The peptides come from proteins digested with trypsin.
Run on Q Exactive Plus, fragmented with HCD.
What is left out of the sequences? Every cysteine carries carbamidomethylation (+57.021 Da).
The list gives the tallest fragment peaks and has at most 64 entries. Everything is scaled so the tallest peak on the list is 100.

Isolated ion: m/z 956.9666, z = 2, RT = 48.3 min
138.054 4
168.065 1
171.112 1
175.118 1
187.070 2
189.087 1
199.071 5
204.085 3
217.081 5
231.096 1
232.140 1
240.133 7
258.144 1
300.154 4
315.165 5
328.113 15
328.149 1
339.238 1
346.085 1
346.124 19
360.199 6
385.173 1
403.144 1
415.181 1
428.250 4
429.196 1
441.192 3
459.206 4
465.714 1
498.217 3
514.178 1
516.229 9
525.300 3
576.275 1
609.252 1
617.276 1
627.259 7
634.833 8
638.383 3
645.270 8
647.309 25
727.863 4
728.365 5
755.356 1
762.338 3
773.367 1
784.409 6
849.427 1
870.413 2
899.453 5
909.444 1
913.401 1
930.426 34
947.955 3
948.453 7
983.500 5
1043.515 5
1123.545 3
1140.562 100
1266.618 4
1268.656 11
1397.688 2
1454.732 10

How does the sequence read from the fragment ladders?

The precursor at m/z 956.9666 with charge 2+ has a neutral mass of 1911.919 Da.

y ions, from the C-terminus, starting at water plus a proton (19.018):
y1 175.118: +156.100 = R
y2 232.140: +57.022 = G
y3 360.199: +128.059 = Q
y5 576.275: +216.076 = a gap, perhaps D + T, or E + S
y6 647.309: +71.034 = A
y7 762.338: +115.029 = D
y9 930.426: +168.088 = a gap, perhaps A + P
y10 1043.515: +113.089 = L/I
y11 1140.562: +97.047 = P
y12 1268.656: +128.094 = K
y13 1397.688: +129.032 = E
Delta (MH+ - last y): 515.24 = a gap, not read here

b ladder from the N-terminus, baseline proton = 1.007:
b2 217.081: +216.074 = a gap, perhaps D + T, or E + S
b3 346.124: +129.043 = E
b4 459.206: +113.082 = L/I
b5 516.229: +57.023 = G
b6 645.270: +129.041 = E
b7 773.367: +128.097 = K
b8 870.413: +97.046 = P
b9 983.500: +113.087 = L/I
b 1266.618: +283.118 = a gap, perhaps P + W

That gives {216.074}ELGEKPL{168.088}DA{216.076}QGR; these steps do not settle the rest. L stands for leucine or isoleucine, which have the same mass.

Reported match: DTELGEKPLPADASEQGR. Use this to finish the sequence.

216.074 = DT (calculated 216.075)
168.088 = PA (calculated 168.090)
216.076 = SE (calculated 216.075)
Its calculated mass is 1911.917 Da, and the precursor gives 1911.919.

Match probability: 99%
Ions assigned: y(1) at 175.12, y(2) at 232.14, y(3) at 360.20, y(5) at 576.28, y(6) at 647.31, y(7) at 762.34, y(9) at 930.43, y(9)++ at 465.71, y(10) at 1043.52, y(11) at 1140.56, y(12) at 1268.66, y(12)++ at 634.83, y(13) at 1397.69, y(14) at 1454.73, y(14)++ at 727.86, y(15)++ at 784.41, y(17)++ at 899.45, b(2) at 217.08, b(3) at 346.12, b(4) at 459.21, b(5) at 516.23, b(6) at 645.27, b(7) at 773.37, b(8) at 870.41, b(9) at 983.50, b(12) at 1266.62, y(9)-NH3 at 913.40, y(11)-NH3 at 1123.55, b(2)-H2O at 199.07, b(3)-H2O at 328.11, b(4)-H2O at 441.19, b(5)-H2O at 498.22, b(6)-H2O at 627.26, b(7)-H2O at 755.36, a(2) at 189.09, a(6) at 617.28, p-H2O++ at 947.96, p-NH3++ at 948.45, int. LG at 171.11, int. GE at 187.07, int. TE at 231.10, int. EK-H2O at 240.13, int. EK at 258.14, int. ELG at 300.15, int. GEK at 315.17, int. KPL at 339.24, int. DASE at 403.14, int. LGEK at 428.25, int. ELGE at 429.20, y(14)++ isotope at 728.37